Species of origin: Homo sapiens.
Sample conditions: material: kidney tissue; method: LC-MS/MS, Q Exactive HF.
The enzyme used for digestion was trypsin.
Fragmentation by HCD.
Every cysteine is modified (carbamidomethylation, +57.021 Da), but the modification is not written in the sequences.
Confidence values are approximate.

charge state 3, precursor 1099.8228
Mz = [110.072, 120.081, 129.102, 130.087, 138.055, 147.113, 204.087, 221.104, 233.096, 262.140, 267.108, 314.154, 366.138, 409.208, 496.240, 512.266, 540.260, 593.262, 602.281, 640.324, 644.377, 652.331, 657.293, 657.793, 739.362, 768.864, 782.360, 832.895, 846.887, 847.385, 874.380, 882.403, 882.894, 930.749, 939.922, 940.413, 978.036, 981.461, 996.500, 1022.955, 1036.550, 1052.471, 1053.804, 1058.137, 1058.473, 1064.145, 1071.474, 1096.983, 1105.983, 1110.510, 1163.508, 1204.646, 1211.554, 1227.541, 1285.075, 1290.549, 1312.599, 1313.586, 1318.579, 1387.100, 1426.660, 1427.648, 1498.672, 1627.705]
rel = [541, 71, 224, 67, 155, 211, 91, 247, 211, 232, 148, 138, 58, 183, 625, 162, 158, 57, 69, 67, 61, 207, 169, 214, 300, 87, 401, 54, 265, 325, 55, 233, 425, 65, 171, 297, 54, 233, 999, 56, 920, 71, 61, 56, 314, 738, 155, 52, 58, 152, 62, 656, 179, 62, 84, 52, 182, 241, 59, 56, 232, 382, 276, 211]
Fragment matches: imm. H (110.072); imm. F (120.081); y1-H2O (129.102); y1-NH3 (130.087); y1 (147.113); y2 (262.140); y3 (409.208); y4 (496.240); y6 (652.331); y7 (739.362); y16-NH3++ (874.380); y16++ (882.894); y9 (981.461); y10 (1110.510); y11 (1211.554); y12 (1312.599); y14 (1498.672); y15 (1627.705)
Peptide: [+43.0058]-MTVAHM[+15.9949]WFDNQIHEADTTENQSGVSFDK
Probability: 65%
Lower-ranked matches: [+43.0058]-M[+15.9949]TVAHMWFDNQIHEADTTENQSGVSFDK (20%)
The doubt is over which residue is modified.
Protein: Sodium/potassium-transporting ATPase subunit alpha-1 (ATP1A1, P05023) | Position in protein: 386-413 | Taxon: Homo sapiens | Observed mass: 3296.447 Da